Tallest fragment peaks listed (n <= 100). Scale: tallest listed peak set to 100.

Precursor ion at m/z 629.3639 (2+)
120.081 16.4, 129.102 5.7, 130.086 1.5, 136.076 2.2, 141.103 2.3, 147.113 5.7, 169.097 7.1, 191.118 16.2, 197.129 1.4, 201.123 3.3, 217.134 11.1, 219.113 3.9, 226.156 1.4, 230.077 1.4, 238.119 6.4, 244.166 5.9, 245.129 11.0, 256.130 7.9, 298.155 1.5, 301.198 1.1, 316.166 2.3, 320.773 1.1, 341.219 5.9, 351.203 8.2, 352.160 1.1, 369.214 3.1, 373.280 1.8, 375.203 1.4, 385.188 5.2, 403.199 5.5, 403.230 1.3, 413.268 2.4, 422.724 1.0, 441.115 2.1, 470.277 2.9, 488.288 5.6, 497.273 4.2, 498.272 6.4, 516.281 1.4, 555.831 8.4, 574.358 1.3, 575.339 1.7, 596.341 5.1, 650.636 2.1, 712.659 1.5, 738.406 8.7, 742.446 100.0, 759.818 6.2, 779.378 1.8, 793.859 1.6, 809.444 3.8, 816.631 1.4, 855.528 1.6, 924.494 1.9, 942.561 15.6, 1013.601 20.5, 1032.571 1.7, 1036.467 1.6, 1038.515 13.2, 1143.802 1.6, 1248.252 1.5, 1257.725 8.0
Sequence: FPASIPASLQVK 99%
PTMs: none
Chemical formula: C59H96N14O16
Monoisotopic mass: 1256.7129 Da
Precursor error: +0.3 ppm
Intensity explained: 73%
Order not fixed by the main ion series: P6-A7, S8-V11
Fragment assignments:
- 147.113: y1
- 574.358: y5
- 742.446: y7
- 855.528: y8
- 942.561: y9
- 1013.601: y10
- 555.831: y11²⁺
- 245.129: b2
- 316.166: b3
- 403.199: b4
- 516.281: b5
- 129.102: y1-H2O
- 130.086: y1-NH3
- 298.155: b3-H2O
- 385.188: b4-H2O
- 498.272: b5-H2O
- 217.134: a2
- 375.203: a4
- 488.288: a5
- 1257.725: prec
- 141.103: internal PA-CO
- 169.097: internal PA
- 201.123: internal SI
- 238.119: internal PAS-H2O
- 256.130: internal PAS
- 341.219: internal LQV
- 369.214: internal PASI
- 497.273: internal PASLQ
- 596.341: internal PASLQV
- 120.081: F immonium

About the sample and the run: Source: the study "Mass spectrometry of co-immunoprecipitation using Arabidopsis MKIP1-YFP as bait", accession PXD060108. The origin of the sample is Arabidopsis thaliana. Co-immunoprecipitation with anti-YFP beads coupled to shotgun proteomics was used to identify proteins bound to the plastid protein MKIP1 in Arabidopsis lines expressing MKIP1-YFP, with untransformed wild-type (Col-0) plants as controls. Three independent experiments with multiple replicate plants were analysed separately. Sample conditions: strain: Col-0; extract: anti-YFP co-immunoprecipitate. The peptides result from digestion with trypsin. Instrument | Q Exactive. Where isotope peaks gave a fragment's charge, it was converted to its singly charged m/z.